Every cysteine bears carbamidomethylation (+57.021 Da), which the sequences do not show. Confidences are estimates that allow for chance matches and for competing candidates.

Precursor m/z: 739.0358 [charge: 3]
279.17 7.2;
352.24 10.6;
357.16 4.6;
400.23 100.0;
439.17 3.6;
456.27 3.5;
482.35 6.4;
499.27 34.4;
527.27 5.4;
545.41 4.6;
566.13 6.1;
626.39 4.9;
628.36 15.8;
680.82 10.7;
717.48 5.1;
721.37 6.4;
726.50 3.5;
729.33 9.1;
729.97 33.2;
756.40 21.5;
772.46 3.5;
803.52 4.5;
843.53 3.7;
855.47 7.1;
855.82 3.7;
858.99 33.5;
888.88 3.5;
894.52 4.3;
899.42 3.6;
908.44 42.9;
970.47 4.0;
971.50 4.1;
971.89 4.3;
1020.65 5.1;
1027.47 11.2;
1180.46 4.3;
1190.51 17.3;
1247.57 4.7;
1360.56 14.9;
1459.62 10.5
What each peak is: 400.23 y3 | 908.44 b16²⁺ | 499.27 y4 | 858.99 b15²⁺ | 729.97 b13²⁺ | 756.40 y6 | 1190.51 b10 | 628.36 y5 | 1360.56 b12 | 1027.47 b9 | 680.82 b12²⁺ | 1459.62 b13 | 855.47 y7 | 721.37 b13-H2O²⁺ | 1247.57 b11 | 899.42 b16-H2O²⁺ | 439.17 b3 | 888.88 y16²⁺
Hits: {"FYQASTSELYGLVQEVPQR": 0.99}
Modifications: none; Molecular formula: C100H151N25O32; Precursor error: -4.6 ppm; Intensity explained: 77%; Backbone bonds with an ion: 9 of 18; Species: Prymnesium parvum; Measured neutral mass: 2214.086 Da; Residues the ladder does not order: F1-Q3, A4-L9, P17-R19

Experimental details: This one is from Prymnesium parvum. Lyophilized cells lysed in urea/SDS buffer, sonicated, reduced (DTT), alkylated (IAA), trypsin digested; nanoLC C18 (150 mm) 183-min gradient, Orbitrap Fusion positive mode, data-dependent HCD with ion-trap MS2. Recorded for this sample: strain: 12B1; material: lyophilized cell pellet; extract: tryptic peptides (urea/SDS lysate). Proteins were proteolysed with trypsin. Acquisition: CID on Orbitrap Fusion. Low-resolution MS/MS; allow 0.5 m/z on fragment masses.